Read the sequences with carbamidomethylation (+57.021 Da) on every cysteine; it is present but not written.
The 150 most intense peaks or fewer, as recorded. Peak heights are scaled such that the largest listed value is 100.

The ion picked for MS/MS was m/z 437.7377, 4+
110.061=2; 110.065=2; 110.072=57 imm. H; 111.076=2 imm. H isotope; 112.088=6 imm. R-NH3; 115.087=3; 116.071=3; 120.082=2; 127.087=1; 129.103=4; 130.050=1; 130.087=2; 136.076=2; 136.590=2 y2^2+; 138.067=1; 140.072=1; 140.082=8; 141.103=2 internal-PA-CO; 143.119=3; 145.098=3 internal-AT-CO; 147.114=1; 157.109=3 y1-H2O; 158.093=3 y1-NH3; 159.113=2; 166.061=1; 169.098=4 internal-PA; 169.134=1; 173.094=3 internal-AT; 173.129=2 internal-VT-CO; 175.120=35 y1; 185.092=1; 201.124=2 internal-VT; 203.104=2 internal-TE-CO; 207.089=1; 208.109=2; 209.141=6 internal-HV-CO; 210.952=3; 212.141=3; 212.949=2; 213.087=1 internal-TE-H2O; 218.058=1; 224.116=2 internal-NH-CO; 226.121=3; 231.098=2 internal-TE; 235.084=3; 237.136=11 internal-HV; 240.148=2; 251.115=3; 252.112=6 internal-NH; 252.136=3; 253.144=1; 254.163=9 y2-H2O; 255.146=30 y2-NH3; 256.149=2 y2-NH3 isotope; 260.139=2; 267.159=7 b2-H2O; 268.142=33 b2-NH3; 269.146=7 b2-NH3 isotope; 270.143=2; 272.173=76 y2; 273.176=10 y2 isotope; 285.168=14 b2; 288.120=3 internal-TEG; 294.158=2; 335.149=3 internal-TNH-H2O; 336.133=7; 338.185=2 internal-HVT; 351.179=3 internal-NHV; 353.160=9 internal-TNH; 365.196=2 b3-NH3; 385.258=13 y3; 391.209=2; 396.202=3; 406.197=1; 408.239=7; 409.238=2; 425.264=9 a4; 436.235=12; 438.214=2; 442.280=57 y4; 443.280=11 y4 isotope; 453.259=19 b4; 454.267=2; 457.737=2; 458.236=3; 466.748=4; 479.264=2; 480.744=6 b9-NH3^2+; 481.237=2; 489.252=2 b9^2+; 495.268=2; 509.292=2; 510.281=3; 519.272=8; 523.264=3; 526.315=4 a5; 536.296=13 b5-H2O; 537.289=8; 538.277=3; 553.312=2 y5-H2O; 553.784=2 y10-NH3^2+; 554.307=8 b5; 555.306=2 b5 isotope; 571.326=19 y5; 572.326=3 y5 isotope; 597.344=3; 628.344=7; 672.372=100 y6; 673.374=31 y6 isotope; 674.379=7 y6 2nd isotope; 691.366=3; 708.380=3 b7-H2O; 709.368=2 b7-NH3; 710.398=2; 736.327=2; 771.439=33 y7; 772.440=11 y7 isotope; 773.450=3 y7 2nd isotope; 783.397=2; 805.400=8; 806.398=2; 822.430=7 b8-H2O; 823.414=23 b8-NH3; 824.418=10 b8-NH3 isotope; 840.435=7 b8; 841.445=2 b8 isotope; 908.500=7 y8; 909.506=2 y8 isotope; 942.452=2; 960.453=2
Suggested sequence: QRPATATNHVTEGIPR, probability 99%
PTMs: none
Elemental formula: C73H122N26O24
Mass error: +5.2 ppm
Share of listed intensity explained: 81%
Bond coverage: 11 of 15
Protein match: TRAF-type zinc finger domain-containing protein 1 (TRAFD1, O14545)
Location: 391-406
Neutral mass: 1746.922 Da
Residues the ladder does not order: Q1-R2, P3-A4, A6-N8

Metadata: Material from Homo sapiens was analysed. The data were collected using HCD fragmentation.